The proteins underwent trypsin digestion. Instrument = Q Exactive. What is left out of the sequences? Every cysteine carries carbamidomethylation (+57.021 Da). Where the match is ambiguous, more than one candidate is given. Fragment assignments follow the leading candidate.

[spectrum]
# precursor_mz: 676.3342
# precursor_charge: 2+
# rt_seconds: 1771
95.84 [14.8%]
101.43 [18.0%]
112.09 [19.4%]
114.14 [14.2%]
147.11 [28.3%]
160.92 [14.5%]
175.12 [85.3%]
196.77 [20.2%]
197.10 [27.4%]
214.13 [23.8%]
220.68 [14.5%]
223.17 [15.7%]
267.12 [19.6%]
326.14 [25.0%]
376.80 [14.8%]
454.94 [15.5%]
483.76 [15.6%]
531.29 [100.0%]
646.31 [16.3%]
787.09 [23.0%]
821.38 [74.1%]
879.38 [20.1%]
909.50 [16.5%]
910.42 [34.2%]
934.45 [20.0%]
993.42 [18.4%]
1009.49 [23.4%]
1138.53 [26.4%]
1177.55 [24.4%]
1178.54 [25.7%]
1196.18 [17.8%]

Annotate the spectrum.
ion	m/z
imm(R-NH3)	112.09
y1	175.12
b2-NH3	197.10
b2	214.13
b3-NH3	326.14
y4	531.29
y5	646.31
b7	821.38
y7	910.42
b8	934.45
y8	1009.49
y9	1138.53
b10	1177.55

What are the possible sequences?
GREVTYDLQDR [0.99]

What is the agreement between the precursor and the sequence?
Using the theoretical m/z of 676.3337, one obtains an error of +0.8 ppm.

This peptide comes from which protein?
glycine hydroxymethyltransferase (LOC127377667, A0A8C4H5R4), residues 333 to 343.

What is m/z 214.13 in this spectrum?
Ion: b2. m/z: 214.13. Corresponds to the first 2 residues (GR), charge 1+.

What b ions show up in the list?
b2, b7, b8 and b10.